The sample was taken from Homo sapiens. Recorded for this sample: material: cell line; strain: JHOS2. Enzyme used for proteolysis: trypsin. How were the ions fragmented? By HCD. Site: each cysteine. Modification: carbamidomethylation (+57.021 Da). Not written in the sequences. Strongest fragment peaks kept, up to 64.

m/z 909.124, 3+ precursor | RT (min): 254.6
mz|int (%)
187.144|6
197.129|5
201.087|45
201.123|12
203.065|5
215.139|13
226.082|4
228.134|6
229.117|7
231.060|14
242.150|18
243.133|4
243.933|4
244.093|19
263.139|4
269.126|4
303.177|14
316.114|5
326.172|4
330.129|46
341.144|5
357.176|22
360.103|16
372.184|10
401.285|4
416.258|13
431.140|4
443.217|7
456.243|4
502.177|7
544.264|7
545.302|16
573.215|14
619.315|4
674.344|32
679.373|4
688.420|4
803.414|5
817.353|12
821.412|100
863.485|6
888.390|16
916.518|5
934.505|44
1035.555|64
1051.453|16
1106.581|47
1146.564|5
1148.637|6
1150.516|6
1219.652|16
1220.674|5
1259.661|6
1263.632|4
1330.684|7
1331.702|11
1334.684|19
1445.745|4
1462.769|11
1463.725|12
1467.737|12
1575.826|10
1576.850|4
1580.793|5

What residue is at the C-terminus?
Arginine [R].

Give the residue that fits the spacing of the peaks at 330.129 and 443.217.
For a gap of 113.088, the match is leucine or isoleucine (L/I), with residue mass 113.084.

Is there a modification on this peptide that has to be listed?
No, nothing to report.

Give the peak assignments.
303.18 y2, 416.26 y3, 545.30 y4, 674.34 y5, 821.41 y6, 934.51 y7, 1035.56 y8, 1106.58 y9, 1219.65 y10, 1334.68 y11, 1462.77 y12, 1575.83 y13, 201.09 b2, 330.13 b3, 443.22 b4, 544.26 b5, 817.35 b8, 888.39 b9, 1051.45 b10, 1150.52 b11, 1263.63 b12, 803.41 y6-H2O, 1445.75 y12-NH3, 187.14 int IT-CO, 197.13 int IT-H2O, 201.12 int DL-CO, 203.07 int SD, 215.14 int IT, 229.12 int DL, 242.15 int IQ, 243.13 int EI, 244.09 int QD, 263.14 int YV, 357.18 int IQD, 456.24 int VIQD

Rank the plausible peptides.
AEEITSDAAYVIQDLATLFEELQR
Confidence: near certain

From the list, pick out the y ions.
y2, y3, y4, y5, y6, y7, y8, y9, y10, y11, y12 and y13.

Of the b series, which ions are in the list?
b2, b3, b4, b5, b8, b9, b10, b11 and b12.

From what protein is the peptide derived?
HEAT repeat-containing protein 1 (HEATR1, Q9H583), residues 963 to 986.